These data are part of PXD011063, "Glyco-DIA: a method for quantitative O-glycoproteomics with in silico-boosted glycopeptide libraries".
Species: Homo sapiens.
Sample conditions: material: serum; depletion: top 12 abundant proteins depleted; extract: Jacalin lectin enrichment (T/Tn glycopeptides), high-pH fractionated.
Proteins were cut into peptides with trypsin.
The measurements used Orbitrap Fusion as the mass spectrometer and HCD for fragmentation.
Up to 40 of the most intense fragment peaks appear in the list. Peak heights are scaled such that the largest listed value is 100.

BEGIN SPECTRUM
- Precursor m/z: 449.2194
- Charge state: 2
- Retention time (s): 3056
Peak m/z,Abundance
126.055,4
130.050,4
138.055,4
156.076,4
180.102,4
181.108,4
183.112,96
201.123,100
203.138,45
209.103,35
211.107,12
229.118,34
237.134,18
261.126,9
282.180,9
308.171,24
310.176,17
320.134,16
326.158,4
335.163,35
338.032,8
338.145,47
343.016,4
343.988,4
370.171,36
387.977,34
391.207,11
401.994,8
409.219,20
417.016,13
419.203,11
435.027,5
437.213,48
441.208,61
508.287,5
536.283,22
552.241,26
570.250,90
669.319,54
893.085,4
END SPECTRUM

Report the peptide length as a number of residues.
8 residues long.

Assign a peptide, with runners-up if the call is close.
EVVEAHVD
Match probability: 0.99

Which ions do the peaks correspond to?
y3 +HVD at 370.17 | y4 +A at 441.21 | y5 +E at 570.25 | y6 +V at 669.32 | y6^2 at 335.16 | b2 +EV at 229.12 | y5-H2O at 552.24 | y6-H2O^2 at 326.16 | b2-H2O at 211.11 | b3-H2O at 310.18 | a2 at 201.12 | int(AH-CO) at 181.11 | int(AH) at 209.10 | int(HV) at 237.13 | int(AHV) at 308.17 | int(EAH-H2O) at 320.13 | int(EAH) at 338.15 | int(VEAH) at 437.21

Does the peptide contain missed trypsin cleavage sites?
There are none.

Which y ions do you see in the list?
y3, y4, y5 and y6.